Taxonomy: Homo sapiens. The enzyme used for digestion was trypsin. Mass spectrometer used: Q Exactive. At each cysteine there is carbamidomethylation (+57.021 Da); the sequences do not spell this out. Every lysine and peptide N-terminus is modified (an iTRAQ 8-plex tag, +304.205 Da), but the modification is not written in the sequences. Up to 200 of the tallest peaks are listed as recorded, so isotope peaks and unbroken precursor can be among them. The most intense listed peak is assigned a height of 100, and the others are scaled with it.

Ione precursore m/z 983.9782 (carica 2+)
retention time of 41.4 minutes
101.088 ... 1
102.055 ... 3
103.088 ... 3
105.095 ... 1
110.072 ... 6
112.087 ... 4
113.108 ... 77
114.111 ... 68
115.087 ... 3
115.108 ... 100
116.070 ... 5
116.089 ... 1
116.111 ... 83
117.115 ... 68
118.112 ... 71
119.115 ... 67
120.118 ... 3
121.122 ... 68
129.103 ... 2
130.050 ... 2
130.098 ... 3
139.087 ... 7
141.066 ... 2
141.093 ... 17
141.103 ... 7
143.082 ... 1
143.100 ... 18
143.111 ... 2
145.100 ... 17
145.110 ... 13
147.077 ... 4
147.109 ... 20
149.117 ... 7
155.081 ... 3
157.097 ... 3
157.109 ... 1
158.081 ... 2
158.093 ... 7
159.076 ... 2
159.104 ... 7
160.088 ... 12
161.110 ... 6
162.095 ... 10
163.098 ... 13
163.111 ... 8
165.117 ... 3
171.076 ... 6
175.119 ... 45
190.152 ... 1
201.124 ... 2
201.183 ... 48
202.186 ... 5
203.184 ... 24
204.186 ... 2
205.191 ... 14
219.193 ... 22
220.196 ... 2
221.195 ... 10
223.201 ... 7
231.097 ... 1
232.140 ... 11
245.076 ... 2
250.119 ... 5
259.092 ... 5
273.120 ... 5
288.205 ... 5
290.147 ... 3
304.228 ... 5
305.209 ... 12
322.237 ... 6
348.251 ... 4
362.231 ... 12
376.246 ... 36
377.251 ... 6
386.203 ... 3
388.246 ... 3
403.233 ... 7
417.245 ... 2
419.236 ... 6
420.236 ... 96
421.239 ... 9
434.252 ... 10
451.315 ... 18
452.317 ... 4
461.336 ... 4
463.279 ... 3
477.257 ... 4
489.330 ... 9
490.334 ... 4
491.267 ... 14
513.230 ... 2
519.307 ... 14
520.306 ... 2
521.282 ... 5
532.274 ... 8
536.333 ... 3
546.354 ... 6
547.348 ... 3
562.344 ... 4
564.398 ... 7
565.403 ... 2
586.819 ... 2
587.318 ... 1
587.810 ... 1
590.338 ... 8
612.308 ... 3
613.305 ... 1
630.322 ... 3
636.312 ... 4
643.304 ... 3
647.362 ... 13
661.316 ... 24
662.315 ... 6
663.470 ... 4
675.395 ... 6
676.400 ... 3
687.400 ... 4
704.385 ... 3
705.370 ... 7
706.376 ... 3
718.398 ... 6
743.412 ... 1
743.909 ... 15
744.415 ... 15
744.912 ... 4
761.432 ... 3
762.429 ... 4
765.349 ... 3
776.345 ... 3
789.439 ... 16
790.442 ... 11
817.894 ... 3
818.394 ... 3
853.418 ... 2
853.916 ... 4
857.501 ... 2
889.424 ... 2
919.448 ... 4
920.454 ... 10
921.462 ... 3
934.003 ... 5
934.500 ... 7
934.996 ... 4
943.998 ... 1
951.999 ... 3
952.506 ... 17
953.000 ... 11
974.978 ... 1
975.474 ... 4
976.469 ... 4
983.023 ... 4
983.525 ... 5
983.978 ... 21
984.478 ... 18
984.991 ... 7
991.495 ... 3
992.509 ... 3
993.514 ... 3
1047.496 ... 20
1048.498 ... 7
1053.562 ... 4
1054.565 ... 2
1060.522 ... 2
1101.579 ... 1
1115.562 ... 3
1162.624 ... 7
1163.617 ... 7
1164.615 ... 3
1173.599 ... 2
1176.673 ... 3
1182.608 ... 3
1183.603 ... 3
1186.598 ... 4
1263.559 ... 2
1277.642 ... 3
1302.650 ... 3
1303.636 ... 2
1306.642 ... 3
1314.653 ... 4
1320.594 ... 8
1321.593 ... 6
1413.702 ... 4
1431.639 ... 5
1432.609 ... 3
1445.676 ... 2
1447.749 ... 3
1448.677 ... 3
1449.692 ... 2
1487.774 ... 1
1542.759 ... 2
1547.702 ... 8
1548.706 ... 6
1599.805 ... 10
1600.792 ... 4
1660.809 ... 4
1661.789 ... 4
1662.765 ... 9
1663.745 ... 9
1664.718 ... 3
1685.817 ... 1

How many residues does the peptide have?
It has 15 residues.

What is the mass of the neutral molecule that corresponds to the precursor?
From (m/z − 1.00728) × 2 we get 1965.942 Da.

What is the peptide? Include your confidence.
DVQGTDASLDEELDR
Estimated confidence: 0.99

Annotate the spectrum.
m/z 102.06: E immonium
m/z 112.09: R-17 immonium
m/z 113.11: reporter ion
m/z 114.11: reporter ion
m/z 115.11: reporter ion
m/z 116.11: reporter ion
m/z 117.12: reporter ion
m/z 118.11: reporter ion
m/z 119.12: reporter ion
m/z 120.12: reporter ion
m/z 121.12: reporter ion
m/z 157.11: y1-18
m/z 158.09: y1-17
m/z 175.12: y1
m/z 273.12: y2-17
m/z 290.15: y2
m/z 386.20: y3-17
m/z 403.23: y3
m/z 420.24: b1
m/z 421.24: b1 isotope
m/z 519.31: b2
m/z 520.31: b2 isotope
m/z 532.27: y4
m/z 643.30: y5-18
m/z 647.36: b3
m/z 661.32: y5
m/z 662.32: y5 isotope
m/z 704.39: b4
m/z 765.35: y14-18^2
m/z 776.35: y6
m/z 889.42: y7
m/z 920.45: b6
m/z 921.46: b6 isotope
m/z 974.98: precursor-18^2
m/z 975.47: precursor-17^2
m/z 983.98: precursor^2
m/z 984.48: precursor^2 isotope
m/z 991.50: b7
m/z 1047.50: y9
m/z 1048.50: y9 isotope
m/z 1060.52: b8-18
m/z 1173.60: b9-18
m/z 1263.56: y11
m/z 1306.64: b10
m/z 1320.59: y12
m/z 1321.59: y12 isotope
m/z 1431.64: y13-17
m/z 1448.68: y13
m/z 1449.69: y13 isotope
m/z 1547.70: y14
m/z 1548.71: y14 isotope
m/z 1660.81: b13-17